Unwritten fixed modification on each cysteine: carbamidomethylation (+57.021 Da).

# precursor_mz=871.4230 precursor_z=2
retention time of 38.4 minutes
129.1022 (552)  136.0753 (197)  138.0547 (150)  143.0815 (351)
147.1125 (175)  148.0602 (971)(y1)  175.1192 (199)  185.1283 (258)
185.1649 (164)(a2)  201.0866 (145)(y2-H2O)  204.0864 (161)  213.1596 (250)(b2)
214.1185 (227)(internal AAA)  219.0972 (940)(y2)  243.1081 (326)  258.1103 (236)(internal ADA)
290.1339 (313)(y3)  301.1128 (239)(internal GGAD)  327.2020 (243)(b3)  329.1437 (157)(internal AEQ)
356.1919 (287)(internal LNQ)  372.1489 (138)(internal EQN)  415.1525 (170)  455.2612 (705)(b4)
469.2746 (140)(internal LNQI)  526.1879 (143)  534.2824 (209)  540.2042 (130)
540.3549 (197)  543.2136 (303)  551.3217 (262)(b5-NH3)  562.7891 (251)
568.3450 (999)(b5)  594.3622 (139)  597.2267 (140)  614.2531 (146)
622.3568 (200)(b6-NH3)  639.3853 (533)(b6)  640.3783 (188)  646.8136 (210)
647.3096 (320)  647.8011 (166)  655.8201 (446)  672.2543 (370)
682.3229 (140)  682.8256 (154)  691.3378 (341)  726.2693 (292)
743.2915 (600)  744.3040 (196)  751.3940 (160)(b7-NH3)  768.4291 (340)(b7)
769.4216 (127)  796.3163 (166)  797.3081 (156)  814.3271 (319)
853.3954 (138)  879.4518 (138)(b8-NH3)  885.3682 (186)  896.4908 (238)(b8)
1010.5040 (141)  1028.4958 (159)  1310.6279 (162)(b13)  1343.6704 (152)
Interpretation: VLNQIAEQNGGADAAAAE
Confidence in the match: 99%
Competing matches: none
Modifications: none | Molecular formula: C71H116N22O29 | Calculated monoisotopic mass: 1740.8279 Da | Precursor mass error: +2.1 ppm | Backbone bonds with an ion: 11 of 17 | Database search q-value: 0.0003 | Measured neutral mass: 1740.831 Da

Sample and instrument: Digest: trypsin.